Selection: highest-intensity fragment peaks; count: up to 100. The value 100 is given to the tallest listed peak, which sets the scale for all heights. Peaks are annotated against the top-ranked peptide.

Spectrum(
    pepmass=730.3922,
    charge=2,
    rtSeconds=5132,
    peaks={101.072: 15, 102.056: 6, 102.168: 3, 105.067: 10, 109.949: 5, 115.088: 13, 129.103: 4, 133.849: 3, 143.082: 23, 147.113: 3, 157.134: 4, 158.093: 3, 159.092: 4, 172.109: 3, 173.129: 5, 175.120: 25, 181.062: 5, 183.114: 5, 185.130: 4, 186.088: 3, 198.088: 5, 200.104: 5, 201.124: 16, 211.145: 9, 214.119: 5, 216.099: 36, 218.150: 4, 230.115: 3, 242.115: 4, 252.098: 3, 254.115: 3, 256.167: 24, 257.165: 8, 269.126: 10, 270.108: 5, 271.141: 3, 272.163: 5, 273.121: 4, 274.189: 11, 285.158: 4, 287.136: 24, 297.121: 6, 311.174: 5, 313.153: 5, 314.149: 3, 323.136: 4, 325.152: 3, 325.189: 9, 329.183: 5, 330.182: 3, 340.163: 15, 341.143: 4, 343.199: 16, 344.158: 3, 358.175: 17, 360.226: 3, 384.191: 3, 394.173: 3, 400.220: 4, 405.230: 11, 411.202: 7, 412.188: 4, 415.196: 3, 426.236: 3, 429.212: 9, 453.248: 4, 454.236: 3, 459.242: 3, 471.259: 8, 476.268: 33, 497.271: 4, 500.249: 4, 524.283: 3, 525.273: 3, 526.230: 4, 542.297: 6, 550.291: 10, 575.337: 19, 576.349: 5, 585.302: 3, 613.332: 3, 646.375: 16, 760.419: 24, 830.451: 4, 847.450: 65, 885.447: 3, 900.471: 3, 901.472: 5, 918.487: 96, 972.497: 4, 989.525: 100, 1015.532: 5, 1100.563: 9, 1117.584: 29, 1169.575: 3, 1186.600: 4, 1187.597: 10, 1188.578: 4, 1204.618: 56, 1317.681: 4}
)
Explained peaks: y1 at 175.120, y2 at 274.189, y3 at 405.230, y4 at 476.268, y5 at 575.337, y6 at 646.375, y7 at 760.419, y8 at 847.450, y9 at 918.487, y10 at 989.525, y11 at 1117.584, y12 at 1204.618, b2 at 143.082, b3 at 256.167, b4 at 343.199, b5 at 471.259, b6 at 542.297, b7 at 613.332, b10 at 885.447, b13 at 1186.600, y1-NH3 at 158.093, y2-NH3 at 257.165, y4-NH3 at 459.242, y9-H2O at 900.471, y10-NH3 at 972.497, y11-NH3 at 1100.563, y11-H2O 2+ at 550.291, y12-NH3 at 1187.597, b4-H2O at 325.189, b5-H2O at 453.248, b5-NH3 at 454.236, b6-H2O at 524.283, b6-NH3 at 525.273, b13-NH3 at 1169.575, a2 at 115.088, internal AI-CO at 157.134, internal QA-CO at 172.109, internal IS-CO at 173.129, internal IS-H2O at 183.114, internal AI at 185.130, internal NA at 186.088, internal SQ-H2O at 198.088, internal QA at 200.104, internal IS at 201.124, internal SQ at 216.099, internal AAS at 230.115, internal SQA-H2O at 269.126, internal QAA at 271.141, internal AIS at 272.163, internal ASN at 273.121, internal NAV at 285.158, internal SQA at 287.136, internal ISQ-H2O at 311.174, internal ISQ at 329.183, internal AASN at 344.158, internal SQAA at 358.175, internal AISQ at 400.220, immonium Q at 101.072
Rank 1: AAISQAASNAVAMVR, 99%
Theoretical neutral mass: 1458.7613 Da
Error: +5.9 ppm
Matched intensity: 81%
Bond coverage: 13 of 14
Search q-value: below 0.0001
Protein: MICOS complex subunit MIC60 (MIC60, Q5A044)
Taxon: Candida albicans

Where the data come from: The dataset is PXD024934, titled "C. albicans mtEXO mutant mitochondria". Organism: Candida albicans. Experimental condition: material: isolated mitochondria; extract: FASP trypsin digest. Proteins were subjected to digestion with trypsin. Fragment spectra were generated by HCD and measured on LTQ Orbitrap Elite.